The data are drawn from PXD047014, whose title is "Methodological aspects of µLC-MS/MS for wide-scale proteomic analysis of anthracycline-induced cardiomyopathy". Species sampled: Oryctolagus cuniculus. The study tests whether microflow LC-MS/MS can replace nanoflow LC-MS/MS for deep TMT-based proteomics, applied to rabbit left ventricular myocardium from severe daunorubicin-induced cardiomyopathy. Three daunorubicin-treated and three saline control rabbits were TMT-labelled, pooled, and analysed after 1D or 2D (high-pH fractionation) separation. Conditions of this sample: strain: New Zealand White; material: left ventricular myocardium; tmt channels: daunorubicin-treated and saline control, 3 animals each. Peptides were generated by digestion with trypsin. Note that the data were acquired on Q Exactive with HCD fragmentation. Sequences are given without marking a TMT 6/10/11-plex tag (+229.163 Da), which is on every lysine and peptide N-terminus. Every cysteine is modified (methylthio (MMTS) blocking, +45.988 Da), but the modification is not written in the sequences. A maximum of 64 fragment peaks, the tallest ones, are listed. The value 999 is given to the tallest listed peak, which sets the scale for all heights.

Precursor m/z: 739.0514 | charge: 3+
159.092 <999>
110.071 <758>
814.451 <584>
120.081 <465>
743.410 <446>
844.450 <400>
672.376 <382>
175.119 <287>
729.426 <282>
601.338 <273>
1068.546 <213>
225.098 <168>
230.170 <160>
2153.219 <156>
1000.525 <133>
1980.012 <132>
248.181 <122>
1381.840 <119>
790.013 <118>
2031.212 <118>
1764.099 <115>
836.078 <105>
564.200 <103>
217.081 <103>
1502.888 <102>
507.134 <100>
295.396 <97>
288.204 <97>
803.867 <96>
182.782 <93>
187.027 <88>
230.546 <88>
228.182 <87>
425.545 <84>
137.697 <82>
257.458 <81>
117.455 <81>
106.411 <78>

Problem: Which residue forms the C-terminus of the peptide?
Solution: R (arginine).

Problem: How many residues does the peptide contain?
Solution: 18 residues in total.

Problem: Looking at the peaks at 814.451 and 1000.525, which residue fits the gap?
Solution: Here the gap is 186.074, a match for tryptophan (W) with its residue mass of 186.079.

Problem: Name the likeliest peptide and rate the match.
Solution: ELEAAAWFSHDEVAAALR
Estimated confidence: high

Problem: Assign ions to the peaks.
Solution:
159.092,imm(W)
110.071,imm(H)
814.451,b6
120.081,imm(F)
743.410,b5
844.450,y8
672.376,b4
175.119,y1
729.426,y7
601.338,b3
1068.546,y10
225.098,int. SH
230.170,intact tag
1000.525,b7
288.204,y2